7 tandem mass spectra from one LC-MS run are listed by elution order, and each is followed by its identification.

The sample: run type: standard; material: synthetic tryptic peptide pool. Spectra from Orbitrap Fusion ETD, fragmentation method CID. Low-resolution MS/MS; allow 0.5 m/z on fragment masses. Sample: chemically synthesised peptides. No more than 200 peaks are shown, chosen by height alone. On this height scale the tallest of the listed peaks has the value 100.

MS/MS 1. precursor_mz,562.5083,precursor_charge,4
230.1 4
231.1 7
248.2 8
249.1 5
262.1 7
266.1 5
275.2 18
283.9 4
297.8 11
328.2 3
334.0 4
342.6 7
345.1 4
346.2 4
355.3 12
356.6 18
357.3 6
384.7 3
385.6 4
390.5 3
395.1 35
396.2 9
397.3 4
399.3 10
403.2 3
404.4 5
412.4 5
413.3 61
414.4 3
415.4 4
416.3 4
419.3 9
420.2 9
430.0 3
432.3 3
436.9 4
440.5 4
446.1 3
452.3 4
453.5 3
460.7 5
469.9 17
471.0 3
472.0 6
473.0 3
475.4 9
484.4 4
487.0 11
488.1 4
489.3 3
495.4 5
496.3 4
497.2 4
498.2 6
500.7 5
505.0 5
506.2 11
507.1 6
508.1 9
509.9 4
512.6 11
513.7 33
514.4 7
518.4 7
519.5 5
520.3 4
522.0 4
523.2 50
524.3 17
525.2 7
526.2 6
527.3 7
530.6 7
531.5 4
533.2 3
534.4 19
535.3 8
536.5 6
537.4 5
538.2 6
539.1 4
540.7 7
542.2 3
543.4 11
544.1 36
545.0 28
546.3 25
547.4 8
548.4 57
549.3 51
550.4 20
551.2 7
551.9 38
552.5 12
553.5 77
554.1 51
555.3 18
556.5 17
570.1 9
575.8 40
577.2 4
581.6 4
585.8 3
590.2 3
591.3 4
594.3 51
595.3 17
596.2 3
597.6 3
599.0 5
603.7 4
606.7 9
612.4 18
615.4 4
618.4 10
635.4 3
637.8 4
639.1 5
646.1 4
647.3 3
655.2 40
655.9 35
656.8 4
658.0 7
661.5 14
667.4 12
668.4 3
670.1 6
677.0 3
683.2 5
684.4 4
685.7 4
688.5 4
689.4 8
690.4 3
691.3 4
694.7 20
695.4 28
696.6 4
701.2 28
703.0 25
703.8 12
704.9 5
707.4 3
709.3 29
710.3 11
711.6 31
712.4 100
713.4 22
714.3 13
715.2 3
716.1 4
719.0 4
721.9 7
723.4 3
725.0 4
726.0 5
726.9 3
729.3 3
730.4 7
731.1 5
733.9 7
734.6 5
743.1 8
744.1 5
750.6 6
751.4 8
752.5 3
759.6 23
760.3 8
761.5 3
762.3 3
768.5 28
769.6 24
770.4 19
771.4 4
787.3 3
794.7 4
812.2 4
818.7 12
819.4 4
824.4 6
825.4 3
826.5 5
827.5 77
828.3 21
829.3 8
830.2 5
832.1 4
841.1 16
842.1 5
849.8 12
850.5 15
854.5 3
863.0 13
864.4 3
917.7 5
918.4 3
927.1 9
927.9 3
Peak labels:
m/z 248.2: y2 +TK
m/z 395.1: y3 +F
m/z 523.2: y4 +Q
m/z 594.3: y5 +A
m/z 297.8: y5^2
m/z 709.3: y6 +D
m/z 355.3: y6^2
m/z 824.4: y7 +D
m/z 534.4: y9^2 +EN
m/z 768.5: y13^2
m/z 266.1: b2 +HQ
m/z 420.2: b4 +PG
m/z 275.2: b5^2 +E
m/z 413.3: b7^2 +YI
m/z 487.0: b8^2 +F
m/z 655.2: b11^2 +HAE
m/z 513.7: b13^3 +ND
m/z 827.5: b14^2 +D
m/z 551.9: b14^3
m/z 863.0: b15^2 +A
m/z 575.8: b15^3
m/z 927.1: b16^2 +Q
m/z 506.2: y4-NH3
m/z 396.2: y3 13C
m/z 524.3: y4 13C
m/z 595.3: y5 13C
m/z 710.3: y6 13C
What it could be:
1. HQPGEYIFHAENDDAQFTK	very high, 99%

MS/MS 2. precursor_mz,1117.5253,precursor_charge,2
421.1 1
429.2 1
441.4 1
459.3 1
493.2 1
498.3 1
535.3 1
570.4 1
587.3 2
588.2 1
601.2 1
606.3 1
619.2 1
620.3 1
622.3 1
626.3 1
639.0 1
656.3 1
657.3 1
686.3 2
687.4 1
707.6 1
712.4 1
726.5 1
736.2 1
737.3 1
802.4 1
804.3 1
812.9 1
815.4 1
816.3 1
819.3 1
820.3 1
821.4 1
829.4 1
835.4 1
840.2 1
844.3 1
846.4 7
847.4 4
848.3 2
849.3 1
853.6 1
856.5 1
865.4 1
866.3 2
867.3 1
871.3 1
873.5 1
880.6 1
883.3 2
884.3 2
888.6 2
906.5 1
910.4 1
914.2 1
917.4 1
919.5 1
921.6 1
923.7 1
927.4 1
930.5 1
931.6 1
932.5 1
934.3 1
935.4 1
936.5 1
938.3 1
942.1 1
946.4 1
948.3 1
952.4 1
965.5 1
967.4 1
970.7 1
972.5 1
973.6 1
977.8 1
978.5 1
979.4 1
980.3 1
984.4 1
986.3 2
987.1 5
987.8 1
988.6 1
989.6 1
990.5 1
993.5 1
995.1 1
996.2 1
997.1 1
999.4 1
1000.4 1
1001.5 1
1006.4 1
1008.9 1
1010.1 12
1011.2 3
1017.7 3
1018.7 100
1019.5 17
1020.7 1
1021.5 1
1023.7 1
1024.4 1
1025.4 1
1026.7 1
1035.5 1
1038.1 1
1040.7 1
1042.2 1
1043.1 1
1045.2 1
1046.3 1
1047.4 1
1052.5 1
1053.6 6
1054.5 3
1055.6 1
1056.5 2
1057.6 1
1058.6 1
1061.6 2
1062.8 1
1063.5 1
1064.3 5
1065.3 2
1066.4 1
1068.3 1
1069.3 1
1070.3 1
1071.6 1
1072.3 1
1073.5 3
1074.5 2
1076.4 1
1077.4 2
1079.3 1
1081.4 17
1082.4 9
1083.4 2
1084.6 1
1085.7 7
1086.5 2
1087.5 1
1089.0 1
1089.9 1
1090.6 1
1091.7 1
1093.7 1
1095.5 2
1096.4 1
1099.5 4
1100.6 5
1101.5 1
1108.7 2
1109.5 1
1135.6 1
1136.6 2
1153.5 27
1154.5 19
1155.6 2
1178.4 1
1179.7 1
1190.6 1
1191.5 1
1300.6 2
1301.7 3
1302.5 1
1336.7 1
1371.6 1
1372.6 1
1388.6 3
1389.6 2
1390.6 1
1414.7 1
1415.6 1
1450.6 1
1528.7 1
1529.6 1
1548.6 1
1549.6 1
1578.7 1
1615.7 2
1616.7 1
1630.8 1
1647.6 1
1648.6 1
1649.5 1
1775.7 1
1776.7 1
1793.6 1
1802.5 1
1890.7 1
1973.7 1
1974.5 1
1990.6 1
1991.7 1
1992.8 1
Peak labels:
m/z 587.3: y5
m/z 846.4: y7 +C[Carbamidomethyl]V
m/z 1056.5: y9 +PI
m/z 1153.5: y10 +P
m/z 1300.6: y11 +M[Oxidation]
m/z 888.6: y15^2
m/z 1018.7: y17^2 +PY
m/z 1081.4: b9
m/z 1388.6: b12 +PPI
m/z 1064.3: b9-NH3
m/z 1108.7: prec-H2O^2
m/z 588.2: y5 13C
m/z 847.4: y7 13C
m/z 1057.6: y9 13C
m/z 1065.3: b9-NH3 13C
m/z 1082.4: b9 13C
m/z 1154.5: y10 13C
m/z 1389.6: b12 13C
What it could be:
1. VVPYC[Carbamidomethyl]SNNM[Oxidation]PPIC[Carbamidomethyl]VQNTPK	very high, 99%

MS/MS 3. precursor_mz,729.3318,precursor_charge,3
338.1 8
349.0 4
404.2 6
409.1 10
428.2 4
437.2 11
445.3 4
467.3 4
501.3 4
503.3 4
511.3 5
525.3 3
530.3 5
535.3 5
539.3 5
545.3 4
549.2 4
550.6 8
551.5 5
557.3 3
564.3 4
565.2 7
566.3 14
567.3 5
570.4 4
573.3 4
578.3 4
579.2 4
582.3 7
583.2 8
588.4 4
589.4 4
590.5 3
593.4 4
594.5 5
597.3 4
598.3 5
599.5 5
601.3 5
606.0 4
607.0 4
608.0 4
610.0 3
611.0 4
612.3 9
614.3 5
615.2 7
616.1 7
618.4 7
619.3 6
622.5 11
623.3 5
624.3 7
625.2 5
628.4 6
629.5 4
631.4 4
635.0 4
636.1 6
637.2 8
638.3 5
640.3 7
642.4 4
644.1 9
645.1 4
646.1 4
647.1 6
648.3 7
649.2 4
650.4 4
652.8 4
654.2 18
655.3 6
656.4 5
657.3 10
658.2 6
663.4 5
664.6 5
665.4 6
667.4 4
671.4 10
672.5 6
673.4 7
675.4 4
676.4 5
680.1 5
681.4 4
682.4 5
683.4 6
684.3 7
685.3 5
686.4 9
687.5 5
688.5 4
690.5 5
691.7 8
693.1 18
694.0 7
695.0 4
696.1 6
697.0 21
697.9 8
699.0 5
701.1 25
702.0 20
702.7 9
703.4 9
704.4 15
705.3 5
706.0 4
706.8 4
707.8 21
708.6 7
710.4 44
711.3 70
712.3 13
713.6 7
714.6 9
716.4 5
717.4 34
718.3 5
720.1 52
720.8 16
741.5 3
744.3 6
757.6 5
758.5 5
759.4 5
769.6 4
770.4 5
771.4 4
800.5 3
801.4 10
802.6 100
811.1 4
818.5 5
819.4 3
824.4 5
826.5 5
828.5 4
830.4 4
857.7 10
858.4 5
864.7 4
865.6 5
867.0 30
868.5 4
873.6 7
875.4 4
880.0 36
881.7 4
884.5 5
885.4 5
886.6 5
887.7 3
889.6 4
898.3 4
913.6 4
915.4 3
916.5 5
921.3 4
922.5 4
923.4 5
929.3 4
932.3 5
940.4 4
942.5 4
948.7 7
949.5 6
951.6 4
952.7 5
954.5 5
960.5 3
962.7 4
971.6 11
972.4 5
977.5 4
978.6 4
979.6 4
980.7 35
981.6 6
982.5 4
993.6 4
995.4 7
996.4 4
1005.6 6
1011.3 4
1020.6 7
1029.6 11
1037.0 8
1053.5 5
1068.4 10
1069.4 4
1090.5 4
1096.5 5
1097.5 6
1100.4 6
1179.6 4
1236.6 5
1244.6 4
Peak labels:
m/z 657.3: y5
m/z 744.3: y6 +S
m/z 801.4: y7 +G
m/z 704.4: y12^2
m/z 802.6: y14^2 +PV
m/z 867.0: y15^2 +E
m/z 980.7: y17^2 +EV
m/z 1029.6: y18^2 +P
m/z 583.2: b5
m/z 437.2: b4-NH3
m/z 566.3: b5-NH3
m/z 567.3: b5-NH3 13C
What it could be:
1. QPEVEPVC[Carbamidomethyl]FPAMGSPTM[Oxidation]HR	high, 95%

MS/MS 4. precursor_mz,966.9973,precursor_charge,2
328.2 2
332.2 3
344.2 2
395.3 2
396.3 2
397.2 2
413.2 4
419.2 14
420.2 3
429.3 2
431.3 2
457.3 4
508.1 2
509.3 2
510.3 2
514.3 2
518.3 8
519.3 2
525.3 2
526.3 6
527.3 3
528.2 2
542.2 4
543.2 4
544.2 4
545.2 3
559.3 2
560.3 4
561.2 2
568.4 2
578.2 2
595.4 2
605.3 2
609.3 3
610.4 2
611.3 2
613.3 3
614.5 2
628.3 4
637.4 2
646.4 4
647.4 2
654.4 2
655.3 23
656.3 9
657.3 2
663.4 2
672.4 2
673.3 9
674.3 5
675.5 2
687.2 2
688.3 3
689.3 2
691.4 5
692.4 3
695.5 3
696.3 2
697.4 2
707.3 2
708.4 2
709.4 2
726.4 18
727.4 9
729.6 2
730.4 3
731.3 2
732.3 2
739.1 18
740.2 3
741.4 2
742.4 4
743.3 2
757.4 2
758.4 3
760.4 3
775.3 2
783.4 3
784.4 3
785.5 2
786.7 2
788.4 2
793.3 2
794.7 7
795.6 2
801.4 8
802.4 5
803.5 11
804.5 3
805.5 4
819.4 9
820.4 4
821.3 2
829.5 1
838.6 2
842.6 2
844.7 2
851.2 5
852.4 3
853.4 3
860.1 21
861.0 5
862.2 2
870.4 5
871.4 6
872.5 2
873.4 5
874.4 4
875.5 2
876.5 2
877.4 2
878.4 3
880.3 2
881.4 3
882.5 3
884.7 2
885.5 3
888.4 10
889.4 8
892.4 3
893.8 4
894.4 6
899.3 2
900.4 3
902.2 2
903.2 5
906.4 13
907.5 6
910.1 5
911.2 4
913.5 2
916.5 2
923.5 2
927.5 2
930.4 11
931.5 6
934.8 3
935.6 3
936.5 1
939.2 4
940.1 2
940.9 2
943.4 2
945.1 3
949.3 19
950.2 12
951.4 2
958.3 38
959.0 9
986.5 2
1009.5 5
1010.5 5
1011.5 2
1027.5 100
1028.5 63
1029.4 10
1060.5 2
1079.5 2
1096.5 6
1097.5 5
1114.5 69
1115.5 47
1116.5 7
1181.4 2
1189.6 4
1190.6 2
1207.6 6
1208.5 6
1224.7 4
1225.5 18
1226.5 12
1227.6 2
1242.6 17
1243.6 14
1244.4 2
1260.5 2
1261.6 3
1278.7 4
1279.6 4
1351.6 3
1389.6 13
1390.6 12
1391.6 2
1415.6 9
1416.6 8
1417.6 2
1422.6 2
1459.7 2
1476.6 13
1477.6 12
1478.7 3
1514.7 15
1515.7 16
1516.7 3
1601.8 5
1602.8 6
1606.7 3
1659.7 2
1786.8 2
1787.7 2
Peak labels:
m/z 332.2: y3 +GQK
m/z 419.2: y4 +S
m/z 518.3: y5 +V
m/z 655.3: y6 +H
m/z 726.4: y7 +A
m/z 873.4: y8 +F
m/z 930.4: y9 +G
m/z 1027.5: y10 +P
m/z 1114.5: y11 +S
m/z 1242.6: y12 +Q
m/z 1389.6: y13 +F
m/z 1476.6: y14 +S
m/z 739.1: y14^2
m/z 803.5: y15^2 +E
m/z 860.1: y16^2 +L
m/z 457.3: b4
m/z 691.4: b6 +SF
m/z 819.4: b7 +Q
m/z 906.4: b8 +S
m/z 1207.6: b11 +PGF
m/z 1278.7: b12 +A
m/z 1415.6: b13 +H
m/z 1514.7: b14 +V
m/z 1601.8: b15 +S
m/z 637.4: y6-H2O
m/z 1009.5: y10-H2O
m/z 1010.5: y10-NH3
m/z 1096.5: y11-H2O
m/z 1224.7: y12-H2O
m/z 1225.5: y12-NH3
m/z 526.3: b5-H2O
m/z 673.3: b6-H2O
m/z 801.4: b7-H2O
m/z 888.4: b8-H2O
m/z 1189.6: b11-H2O
m/z 1260.5: b12-H2O
m/z 1261.6: b12-NH3
m/z 878.4: a8
m/z 958.3: prec-H2O^2
m/z 959.0: prec-NH3^2
m/z 420.2: y4 13C
m/z 519.3: y5 13C
m/z 656.3: y6 13C
m/z 692.4: b6 13C
m/z 727.4: y7 13C
m/z 820.4: b7 13C
m/z 907.5: b8 13C
m/z 931.5: y9 13C
m/z 1011.5: y10-NH3 13C
m/z 1028.5: y10 13C
m/z 1115.5: y11 13C
m/z 1208.5: b11 13C
m/z 1226.5: y12-NH3 13C
m/z 1243.6: y12 13C
m/z 1390.6: y13 13C
m/z 1416.6: b13 13C
m/z 1477.6: y14 13C
m/z 1515.7: b14 13C
What it could be:
1. LTLESFQSPGFAHVSGQK	very high, 99%

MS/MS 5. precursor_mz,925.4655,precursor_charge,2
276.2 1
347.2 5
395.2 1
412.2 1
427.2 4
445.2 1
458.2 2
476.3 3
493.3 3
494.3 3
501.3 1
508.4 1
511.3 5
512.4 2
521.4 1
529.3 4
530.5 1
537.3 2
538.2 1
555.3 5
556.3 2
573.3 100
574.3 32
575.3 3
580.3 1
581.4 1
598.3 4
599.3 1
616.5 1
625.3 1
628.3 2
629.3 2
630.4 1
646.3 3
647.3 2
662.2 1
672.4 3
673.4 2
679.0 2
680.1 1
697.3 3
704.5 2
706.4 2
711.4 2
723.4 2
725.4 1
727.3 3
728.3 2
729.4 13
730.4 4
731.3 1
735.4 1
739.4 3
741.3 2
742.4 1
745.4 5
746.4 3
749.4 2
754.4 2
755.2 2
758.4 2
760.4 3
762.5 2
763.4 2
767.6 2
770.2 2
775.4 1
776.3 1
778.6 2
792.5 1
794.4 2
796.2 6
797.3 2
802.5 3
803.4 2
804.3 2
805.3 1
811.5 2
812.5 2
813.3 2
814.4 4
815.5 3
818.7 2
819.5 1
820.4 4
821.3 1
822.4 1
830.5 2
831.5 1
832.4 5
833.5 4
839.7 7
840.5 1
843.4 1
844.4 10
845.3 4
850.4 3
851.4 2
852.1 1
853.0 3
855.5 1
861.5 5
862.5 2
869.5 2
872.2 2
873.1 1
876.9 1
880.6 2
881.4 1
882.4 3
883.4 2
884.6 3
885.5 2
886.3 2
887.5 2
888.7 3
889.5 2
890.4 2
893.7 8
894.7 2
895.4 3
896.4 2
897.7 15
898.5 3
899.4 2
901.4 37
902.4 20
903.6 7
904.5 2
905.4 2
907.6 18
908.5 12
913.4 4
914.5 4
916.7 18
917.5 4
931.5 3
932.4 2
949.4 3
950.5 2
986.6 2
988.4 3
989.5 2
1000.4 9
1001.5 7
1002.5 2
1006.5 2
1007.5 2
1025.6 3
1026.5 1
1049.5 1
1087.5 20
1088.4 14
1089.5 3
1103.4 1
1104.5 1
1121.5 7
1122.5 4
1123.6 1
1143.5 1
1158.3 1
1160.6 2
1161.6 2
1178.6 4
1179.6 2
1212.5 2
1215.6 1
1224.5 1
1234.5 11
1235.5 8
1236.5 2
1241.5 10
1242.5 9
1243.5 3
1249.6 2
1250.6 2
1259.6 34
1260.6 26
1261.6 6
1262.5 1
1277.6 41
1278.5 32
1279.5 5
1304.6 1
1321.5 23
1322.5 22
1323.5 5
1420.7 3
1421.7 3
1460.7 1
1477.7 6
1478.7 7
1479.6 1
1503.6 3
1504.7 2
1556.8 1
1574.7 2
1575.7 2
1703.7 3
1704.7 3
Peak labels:
m/z 347.2: y3 +AEK
m/z 476.3: y4 +E
m/z 573.3: y5 +P
m/z 672.4: y6 +V
m/z 729.4: y7 +G
m/z 844.4: y8 +D
m/z 901.4: y9 +G
m/z 1000.4: y10 +V
m/z 1087.5: y11 +S
m/z 1234.5: y12 +F
m/z 1321.5: y13 +S
m/z 1420.7: y14 +V
m/z 1477.7: y15 +G
m/z 529.3: b6
m/z 763.4: b8 +SF
m/z 850.4: b9 +S
m/z 949.4: b10 +V
m/z 1121.5: b12 +GD
m/z 1178.6: b13 +G
m/z 1277.6: b14 +V
m/z 1503.6: b16 +PE
m/z 1703.7: b18 +AE
m/z 555.3: y5-H2O
m/z 511.3: b6-H2O
m/z 598.3: b7-H2O
m/z 745.4: b8-H2O
m/z 832.4: b9-H2O
m/z 931.5: b10-H2O
m/z 988.4: b11-H2O
m/z 1160.6: b13-H2O
m/z 1259.6: b14-H2O
m/z 916.7: prec-H2O^2
m/z 512.4: b6-H2O 13C
m/z 530.5: b6 13C
m/z 556.3: y5-H2O 13C
m/z 574.3: y5 13C
m/z 599.3: b7-H2O 13C
m/z 730.4: y7 13C
m/z 845.3: y8 13C
m/z 851.4: b9 13C
m/z 902.4: y9 13C
m/z 932.4: b10-H2O 13C
m/z 950.5: b10 13C
m/z 989.5: b11-H2O 13C
m/z 1001.5: y10 13C
m/z 1088.4: y11 13C
m/z 1122.5: b12 13C
m/z 1161.6: b13-H2O 13C
m/z 1179.6: b13 13C
m/z 1235.5: y12 13C
m/z 1260.6: b14-H2O 13C
m/z 1278.5: b14 13C
m/z 1322.5: y13 13C
m/z 1421.7: y14 13C
m/z 1504.7: b16 13C
m/z 1704.7: b18 13C
What it could be:
1. ATSIGVSFSVGDGVPEAEK	very high, 99%

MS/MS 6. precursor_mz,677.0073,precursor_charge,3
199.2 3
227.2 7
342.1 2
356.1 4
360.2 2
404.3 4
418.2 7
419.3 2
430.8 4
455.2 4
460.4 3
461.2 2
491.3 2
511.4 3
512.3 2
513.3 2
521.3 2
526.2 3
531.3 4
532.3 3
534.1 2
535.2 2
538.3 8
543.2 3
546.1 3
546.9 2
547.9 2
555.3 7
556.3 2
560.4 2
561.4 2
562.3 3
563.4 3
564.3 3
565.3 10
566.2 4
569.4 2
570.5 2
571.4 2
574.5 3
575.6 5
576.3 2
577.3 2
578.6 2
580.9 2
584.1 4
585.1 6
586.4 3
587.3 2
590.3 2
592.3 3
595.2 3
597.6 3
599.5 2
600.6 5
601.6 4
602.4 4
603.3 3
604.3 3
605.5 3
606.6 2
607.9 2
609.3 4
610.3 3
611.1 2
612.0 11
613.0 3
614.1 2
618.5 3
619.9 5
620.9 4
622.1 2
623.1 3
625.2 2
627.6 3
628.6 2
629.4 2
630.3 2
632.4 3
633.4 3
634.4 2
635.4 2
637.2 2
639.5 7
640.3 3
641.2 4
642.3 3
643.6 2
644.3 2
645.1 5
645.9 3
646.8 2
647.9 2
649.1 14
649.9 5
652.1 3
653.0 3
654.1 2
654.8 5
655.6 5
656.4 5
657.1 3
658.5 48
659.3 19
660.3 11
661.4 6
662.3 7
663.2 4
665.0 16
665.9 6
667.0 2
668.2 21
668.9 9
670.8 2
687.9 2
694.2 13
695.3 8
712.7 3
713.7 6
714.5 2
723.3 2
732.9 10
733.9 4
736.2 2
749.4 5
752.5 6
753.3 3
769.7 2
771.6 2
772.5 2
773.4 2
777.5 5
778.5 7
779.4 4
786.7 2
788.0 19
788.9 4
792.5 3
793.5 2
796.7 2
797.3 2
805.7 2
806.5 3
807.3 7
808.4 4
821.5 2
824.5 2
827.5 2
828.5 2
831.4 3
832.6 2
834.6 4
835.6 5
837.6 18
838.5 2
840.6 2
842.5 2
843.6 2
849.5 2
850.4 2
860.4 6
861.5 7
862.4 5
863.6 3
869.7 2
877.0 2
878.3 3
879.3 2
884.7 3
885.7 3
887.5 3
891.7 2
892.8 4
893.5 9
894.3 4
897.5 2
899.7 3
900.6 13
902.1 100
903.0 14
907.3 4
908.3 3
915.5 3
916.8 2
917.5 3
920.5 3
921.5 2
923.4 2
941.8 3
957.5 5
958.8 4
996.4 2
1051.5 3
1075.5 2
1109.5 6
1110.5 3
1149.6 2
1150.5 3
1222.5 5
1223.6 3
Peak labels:
m/z 418.2: y3 +NER
m/z 565.3: y4 +F
m/z 694.2: y5 +E
m/z 807.3: y6 +I
m/z 920.5: y7 +L
m/z 788.0: y13^2
m/z 837.6: y14^2 +V
m/z 902.1: y15^2 +E
m/z 227.2: b2 +LI
m/z 356.1: b3 +E
m/z 455.2: b4 +V
m/z 526.2: b5 +A
m/z 1109.5: b10
m/z 612.0: b11^2 +L
m/z 668.2: b12^2 +I
m/z 732.9: b13^2 +E
m/z 419.3: y3 13C
m/z 566.2: y4 13C
m/z 695.3: y5 13C
m/z 808.4: y6 13C
m/z 1110.5: b10 13C
What it could be:
1. LIEVAEMHGELIEFNER	very high, 99%

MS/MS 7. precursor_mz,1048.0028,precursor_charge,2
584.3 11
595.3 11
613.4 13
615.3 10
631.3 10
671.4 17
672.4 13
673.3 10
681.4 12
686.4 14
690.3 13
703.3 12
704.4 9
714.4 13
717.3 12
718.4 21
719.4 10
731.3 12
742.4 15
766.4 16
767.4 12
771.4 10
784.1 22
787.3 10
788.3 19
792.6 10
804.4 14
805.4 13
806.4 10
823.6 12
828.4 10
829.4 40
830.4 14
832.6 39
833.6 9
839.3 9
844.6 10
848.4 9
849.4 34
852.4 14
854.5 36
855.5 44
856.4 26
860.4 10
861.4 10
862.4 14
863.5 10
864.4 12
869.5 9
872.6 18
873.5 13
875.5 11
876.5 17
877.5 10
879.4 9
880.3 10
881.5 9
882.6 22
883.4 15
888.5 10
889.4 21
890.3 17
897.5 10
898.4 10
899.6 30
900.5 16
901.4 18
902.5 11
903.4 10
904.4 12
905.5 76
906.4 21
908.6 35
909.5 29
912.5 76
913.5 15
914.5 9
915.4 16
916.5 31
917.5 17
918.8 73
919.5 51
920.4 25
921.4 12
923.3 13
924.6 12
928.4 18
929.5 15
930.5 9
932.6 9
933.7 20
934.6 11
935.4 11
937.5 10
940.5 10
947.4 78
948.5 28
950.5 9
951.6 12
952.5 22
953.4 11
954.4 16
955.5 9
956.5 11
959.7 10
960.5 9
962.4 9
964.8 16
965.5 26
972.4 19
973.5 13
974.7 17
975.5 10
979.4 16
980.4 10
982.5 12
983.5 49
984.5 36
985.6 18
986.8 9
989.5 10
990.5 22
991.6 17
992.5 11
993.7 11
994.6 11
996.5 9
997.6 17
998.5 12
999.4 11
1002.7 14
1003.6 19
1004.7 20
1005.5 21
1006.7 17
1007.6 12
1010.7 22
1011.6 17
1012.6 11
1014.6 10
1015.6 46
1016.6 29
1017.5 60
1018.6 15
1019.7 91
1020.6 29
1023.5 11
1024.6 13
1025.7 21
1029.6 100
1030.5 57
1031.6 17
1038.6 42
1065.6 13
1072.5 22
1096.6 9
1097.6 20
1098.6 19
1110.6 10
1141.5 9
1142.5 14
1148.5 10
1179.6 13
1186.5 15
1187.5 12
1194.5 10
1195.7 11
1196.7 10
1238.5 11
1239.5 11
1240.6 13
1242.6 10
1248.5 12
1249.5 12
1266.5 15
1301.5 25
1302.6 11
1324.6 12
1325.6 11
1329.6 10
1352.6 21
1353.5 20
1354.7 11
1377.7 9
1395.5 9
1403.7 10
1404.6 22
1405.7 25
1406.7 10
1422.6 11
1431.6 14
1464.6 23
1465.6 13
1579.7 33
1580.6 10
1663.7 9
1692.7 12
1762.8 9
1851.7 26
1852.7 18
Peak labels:
m/z 595.3: y5
m/z 742.4: y6 +F
m/z 829.4: y7 +S
m/z 928.4: y8 +V
m/z 1015.6: y9 +S
m/z 1072.5: y10 +G
m/z 1186.5: y11 +N
m/z 1301.5: y12 +D
m/z 1464.6: y13 +Y
m/z 1579.7: y14 +D
m/z 1692.7: y15 +L
m/z 631.3: b6
m/z 1023.5: b9 +YDN
m/z 1266.5: b12 +GSV
m/z 1762.8: b16
m/z 613.4: b6-H2O
m/z 1005.5: b9-H2O
m/z 1038.6: prec-H2O^2
m/z 830.4: y7 13C
m/z 1016.6: y9 13C
m/z 1187.5: y11 13C
m/z 1302.6: y12 13C
m/z 1465.6: y13 13C
m/z 1580.6: y14 13C
What it could be:
1. VGVFLDYDNGSVSFFDVSK	high, 90%